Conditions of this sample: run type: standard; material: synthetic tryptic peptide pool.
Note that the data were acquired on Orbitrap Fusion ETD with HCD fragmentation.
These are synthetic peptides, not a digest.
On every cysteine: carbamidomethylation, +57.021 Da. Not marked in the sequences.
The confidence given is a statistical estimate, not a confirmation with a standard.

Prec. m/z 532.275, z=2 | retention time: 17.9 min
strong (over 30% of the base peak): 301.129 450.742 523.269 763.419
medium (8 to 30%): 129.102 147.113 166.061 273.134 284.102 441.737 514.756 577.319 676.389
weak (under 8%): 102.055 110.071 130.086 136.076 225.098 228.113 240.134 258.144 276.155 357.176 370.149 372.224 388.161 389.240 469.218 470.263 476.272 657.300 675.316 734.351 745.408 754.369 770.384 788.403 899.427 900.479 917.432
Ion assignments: 147.11 (y1 +K), 276.16 (y2 +E), 389.24 (y3 +L), 476.27 (y4 +S), 577.32 (y5 +T), 676.39 (y6 +V), 763.42 (y7 +S), 900.48 (y8 +H), 450.74 (y8²⁺), 301.13 (b2 +YH), 388.16 (b3 +S), 675.32 (b6 +VTS), 788.40 (b7 +L), 917.43 (b8 +E), 129.10 (y1-H2O), 130.09 (y1-NH3), 258.14 (y2-H2O), 745.41 (y7-H2O), 441.74 (y8-H2O²⁺), 370.15 (b3-H2O), 469.22 (b4-H2O), 657.30 (b6-H2O), 770.38 (b7-H2O), 899.43 (b8-H2O), 273.13 (a2), 523.27 (p-H2O²⁺), 225.10 (internal-HS), 102.06 (Imm-E), 110.07 (Imm-H), 136.08 (Imm-Y)
Peptide: YHSVTSLEK
How sure: 99%
PTMs: none
Cleavages seen: 8 of 8
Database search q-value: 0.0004
Cleavage: one end was not made by the enzyme
Residues the ladder does not order: none